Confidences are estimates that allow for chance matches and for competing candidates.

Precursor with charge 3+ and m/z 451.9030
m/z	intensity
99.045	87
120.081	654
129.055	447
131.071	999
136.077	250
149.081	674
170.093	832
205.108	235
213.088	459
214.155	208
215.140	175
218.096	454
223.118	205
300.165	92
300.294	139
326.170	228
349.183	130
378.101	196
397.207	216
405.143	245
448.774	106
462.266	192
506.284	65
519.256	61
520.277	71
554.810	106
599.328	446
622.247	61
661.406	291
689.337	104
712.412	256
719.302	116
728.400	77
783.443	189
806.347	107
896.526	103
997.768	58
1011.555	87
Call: NMPDLAIHISSR
Est. probability: 99%
Other possibilities: -
Modifications: none
Chemical formula: C57H96N18O18S
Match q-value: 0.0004
Protein match: Eukaryotic translation initiation factor 3 subunit C (PF3D7_1206200, Q8I5Y3)
Residues: 519-530
Order not shown by the fragments: N1-M2, S10-R12
Explained peaks: 349.18 = y3 +SSR, 462.27 = y4 +I, 599.33 = y5 +H, 300.17 = y5++, 712.41 = y6 +I, 783.44 = y7 +A, 896.53 = y8 +L, 448.77 = y8++, 1011.56 = y9 +D, 506.28 = y9++, 554.81 = y10++ +P, 218.10 = a2, 326.17 = int. PDL, 397.21 = int. PDLA

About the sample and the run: Organism of origin: Plasmodium falciparum 3D7. Sample details: strain: 3D7. Protease: trypsin. Fragmentation: HCD; instrument: Q Exactive HF-X.